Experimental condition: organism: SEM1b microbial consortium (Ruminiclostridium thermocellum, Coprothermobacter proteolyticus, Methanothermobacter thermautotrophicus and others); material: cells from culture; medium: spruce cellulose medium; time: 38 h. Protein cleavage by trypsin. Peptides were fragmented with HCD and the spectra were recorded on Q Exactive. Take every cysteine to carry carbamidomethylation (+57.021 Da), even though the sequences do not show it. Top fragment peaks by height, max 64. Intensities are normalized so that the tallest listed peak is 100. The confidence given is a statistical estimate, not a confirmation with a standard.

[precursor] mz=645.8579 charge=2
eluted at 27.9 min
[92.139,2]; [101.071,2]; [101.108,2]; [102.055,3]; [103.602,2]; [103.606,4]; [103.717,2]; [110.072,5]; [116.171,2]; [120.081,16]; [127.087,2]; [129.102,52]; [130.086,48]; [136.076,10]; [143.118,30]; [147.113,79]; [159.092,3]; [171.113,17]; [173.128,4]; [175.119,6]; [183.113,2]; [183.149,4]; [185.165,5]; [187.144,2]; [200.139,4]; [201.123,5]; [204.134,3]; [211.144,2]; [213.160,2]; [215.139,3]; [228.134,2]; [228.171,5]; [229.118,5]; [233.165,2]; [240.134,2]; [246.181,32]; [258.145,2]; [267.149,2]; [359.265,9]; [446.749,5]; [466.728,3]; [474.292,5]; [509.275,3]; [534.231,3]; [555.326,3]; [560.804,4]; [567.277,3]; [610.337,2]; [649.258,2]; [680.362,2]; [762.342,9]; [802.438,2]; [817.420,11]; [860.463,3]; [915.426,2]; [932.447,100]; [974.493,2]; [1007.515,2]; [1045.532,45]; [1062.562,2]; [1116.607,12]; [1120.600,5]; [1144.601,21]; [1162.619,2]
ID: AVIDRFDDIVK
Confidence: almost certain, 99%
Other contenders: none found
Chemical formula: C58H95N15O18 | Monoisotopic mass: 1289.6980 Da | Error: +2.6 ppm | Cleavages seen: 9 of 10 | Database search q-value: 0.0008 | Source protein: Aspartokinase (Cthe_1375, A3DF78) | Neutral mass: 1289.701 Da
Explained peaks:
  101.11 imm K
  120.08 imm F
  129.10 y1-H2O
  130.09 y1-NH3
  143.12 a2
  147.11 y1
  171.11 b2
  185.17 VI-CO internal
  201.12 ID-CO internal
  213.16 VI internal
  228.17 y2-H2O
  229.12 ID internal
  246.18 y2
  359.27 y3
  446.75 y7^2+
  466.73 b8^2+
  474.29 y4
  534.23 DRFD internal
  555.33 b5
  560.80 y9^2+
  610.34 y10^2+
  817.42 b7
  915.43 b8-NH3
  932.45 b8
  1007.52 y8
  1045.53 b9
  1116.61 a10
  1120.60 y9
  1144.60 b10